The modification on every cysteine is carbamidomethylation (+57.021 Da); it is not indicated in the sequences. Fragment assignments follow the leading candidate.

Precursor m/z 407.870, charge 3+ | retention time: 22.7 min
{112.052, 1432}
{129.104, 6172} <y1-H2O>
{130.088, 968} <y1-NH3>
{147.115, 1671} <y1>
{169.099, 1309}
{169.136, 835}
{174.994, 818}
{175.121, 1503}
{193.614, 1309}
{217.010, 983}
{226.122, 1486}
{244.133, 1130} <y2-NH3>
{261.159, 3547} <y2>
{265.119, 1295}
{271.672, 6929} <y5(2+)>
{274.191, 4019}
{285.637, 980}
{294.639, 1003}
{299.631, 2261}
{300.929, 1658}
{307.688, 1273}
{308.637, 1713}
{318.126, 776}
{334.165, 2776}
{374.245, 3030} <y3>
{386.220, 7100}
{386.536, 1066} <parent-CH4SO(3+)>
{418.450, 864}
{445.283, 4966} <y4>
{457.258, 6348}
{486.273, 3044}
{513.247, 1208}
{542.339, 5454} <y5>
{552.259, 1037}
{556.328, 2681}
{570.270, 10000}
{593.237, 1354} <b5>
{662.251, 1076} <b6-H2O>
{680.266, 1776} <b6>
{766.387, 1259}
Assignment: M[Oxidation]DKSDSPALNK [confident, 99%]
Intensity explained: 39%; Bonds covered: 6 of 10; Protein: Small ribosomal subunit protein uS12 (rpsL, A0AAW9K7T0); Location: 16-26; Organism: Carnobacterium maltaromaticum; Residues the ladder does not order: M1-D5

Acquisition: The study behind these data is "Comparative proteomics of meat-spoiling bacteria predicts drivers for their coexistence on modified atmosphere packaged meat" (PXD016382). Sample conditions: material: bacterial cells; medium: meat simulation medium; time: exponential growth phase. The protease here was trypsin. Instrument: Q Exactive HF-X, HCD.